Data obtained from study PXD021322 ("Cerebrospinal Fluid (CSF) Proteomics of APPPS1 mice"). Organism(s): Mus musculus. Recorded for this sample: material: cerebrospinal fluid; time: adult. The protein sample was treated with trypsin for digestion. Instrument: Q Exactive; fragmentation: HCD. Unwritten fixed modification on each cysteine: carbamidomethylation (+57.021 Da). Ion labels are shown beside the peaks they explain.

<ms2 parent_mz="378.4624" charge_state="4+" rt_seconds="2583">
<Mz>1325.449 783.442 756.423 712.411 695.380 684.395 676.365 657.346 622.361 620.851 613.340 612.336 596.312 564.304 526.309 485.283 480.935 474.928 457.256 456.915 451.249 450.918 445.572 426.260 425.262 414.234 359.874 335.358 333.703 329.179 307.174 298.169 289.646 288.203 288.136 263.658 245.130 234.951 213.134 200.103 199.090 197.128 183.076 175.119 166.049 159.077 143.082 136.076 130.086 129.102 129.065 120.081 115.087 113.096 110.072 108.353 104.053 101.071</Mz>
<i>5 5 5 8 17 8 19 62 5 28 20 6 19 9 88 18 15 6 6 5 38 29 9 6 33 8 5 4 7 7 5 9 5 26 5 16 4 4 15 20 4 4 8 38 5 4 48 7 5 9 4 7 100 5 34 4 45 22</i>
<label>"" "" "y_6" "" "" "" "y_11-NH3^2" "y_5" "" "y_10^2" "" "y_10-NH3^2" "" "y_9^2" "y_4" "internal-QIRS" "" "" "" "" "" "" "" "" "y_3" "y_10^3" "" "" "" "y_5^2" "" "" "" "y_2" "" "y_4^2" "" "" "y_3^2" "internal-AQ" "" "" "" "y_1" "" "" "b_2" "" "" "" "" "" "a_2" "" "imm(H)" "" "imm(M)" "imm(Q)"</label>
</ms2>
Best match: AAQIRSQVMTHLR, high, 99%
Monoisotopic mass: 1509.8198 Da | Explained intensity: 67% | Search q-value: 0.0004 | Protein's organism: Mus musculus | Observed mass: 1509.820 Da | Residues the ladder does not order: R5-Q7